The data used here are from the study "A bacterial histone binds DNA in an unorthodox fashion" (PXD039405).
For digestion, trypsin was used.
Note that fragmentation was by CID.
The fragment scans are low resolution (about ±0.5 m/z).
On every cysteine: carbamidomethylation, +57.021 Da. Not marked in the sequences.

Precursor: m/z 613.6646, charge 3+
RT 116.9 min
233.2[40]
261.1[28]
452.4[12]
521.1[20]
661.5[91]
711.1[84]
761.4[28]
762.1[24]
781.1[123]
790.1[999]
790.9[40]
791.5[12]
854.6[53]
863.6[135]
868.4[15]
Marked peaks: no ion series assigned
Putative peptide: none found